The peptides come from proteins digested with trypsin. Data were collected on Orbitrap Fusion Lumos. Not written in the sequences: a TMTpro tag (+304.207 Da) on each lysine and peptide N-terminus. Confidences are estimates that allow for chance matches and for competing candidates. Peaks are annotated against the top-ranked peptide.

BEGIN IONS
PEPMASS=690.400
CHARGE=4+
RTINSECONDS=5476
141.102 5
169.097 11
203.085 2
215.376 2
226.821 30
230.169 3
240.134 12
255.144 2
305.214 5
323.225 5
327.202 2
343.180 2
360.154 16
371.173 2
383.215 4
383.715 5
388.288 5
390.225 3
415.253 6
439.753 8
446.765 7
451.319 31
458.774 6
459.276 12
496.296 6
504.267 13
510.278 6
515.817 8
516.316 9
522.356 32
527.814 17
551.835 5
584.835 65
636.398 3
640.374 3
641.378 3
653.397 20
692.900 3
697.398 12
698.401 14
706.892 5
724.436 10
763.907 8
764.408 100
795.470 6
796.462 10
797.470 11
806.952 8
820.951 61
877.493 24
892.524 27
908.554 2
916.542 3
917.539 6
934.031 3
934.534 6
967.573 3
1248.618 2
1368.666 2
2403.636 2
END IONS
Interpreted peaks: [(451.319, "y1"), (522.356, "y2"), (653.397, "y3"), (327.202, "y3^2"), (724.436, "y4"), (795.470, "y5"), (892.524, "y6"), (446.765, "y6^2"), (527.814, "b4^2"), (584.835, "b5^2"), (706.892, "b7^2"), (764.408, "b8^2"), (820.951, "b9^2"), (877.493, "b10^2"), (934.031, "b11^2"), (141.102, "int PA-CO"), (169.097, "int PA"), (203.085, "int AM"), (240.134, "int PAA"), (360.154, "int PFD"), (371.173, "int PAAM"), (305.214, "intact tag"), (934.534, "b11^2 isotope")]
Candidate peptides:
#1 MKADNPFDLLLPAAMAK	99%
Modifications: only the fixed ones
Calculated mass: 2757.5743 Da
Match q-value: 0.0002
Residues whose order the peaks leave open: M1-D4, P6-F7
Further peaks fit a co-eluting peptide: ALTPSAALAAVVGASPLPR, charge 3, m/z 689.41; its peaks: y6 640.374, y7 697.398, y8 796.462, b7 916.542